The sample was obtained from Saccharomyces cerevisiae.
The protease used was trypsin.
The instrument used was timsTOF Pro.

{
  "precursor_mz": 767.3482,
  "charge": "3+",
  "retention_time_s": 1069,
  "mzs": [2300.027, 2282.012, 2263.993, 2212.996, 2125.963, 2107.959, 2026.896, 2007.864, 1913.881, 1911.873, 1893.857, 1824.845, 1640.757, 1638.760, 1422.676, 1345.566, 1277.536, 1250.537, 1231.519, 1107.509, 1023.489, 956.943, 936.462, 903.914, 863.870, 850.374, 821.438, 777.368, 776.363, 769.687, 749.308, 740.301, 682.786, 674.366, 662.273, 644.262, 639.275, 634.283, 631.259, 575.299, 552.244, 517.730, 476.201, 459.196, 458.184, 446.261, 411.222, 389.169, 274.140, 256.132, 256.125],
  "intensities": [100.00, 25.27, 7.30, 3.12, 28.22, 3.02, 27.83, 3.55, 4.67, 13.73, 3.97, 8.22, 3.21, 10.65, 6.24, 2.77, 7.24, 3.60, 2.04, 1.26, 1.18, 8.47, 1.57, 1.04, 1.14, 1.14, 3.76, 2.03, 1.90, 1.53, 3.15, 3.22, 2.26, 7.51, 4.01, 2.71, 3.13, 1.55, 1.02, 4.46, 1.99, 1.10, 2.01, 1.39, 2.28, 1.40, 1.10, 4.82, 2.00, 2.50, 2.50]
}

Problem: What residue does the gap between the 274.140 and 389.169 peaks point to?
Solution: Gap of 115.029 observed, consistent with residue mass 115.027 for aspartate (D).

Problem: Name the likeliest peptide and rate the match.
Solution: SSVDSWSERNESDFVEALDK 99%

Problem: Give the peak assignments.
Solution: y4 at 446.261, y5 at 575.299, y6 at 674.366, y7 at 821.438, y7(2+) at 411.222, y8 at 936.462, y9 at 1023.489, y12 at 1422.676, y13(2+) at 776.363, y14 at 1638.760, y15 at 1824.845, y16 at 1911.873, y17 at 2026.896, y18 at 2125.963, y19 at 2212.996, b3 at 274.140, b4 at 389.169, b5 at 476.201, b6 at 662.273, b7 at 749.308, b9(2+) at 517.730, b11 at 1277.536, b11(2+) at 639.275, b12(2+) at 682.786, b13(2+) at 740.301, y15-18(2+) at 903.914, y16-18 at 1893.857, y18-18 at 2107.959, b3-18 at 256.132, b5-18 at 458.184, b6-18 at 644.262, a6 at 634.283, prec at 2300.027

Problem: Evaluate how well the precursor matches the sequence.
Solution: The calculated m/z comes out at 767.3486, for an error of -0.6 ppm.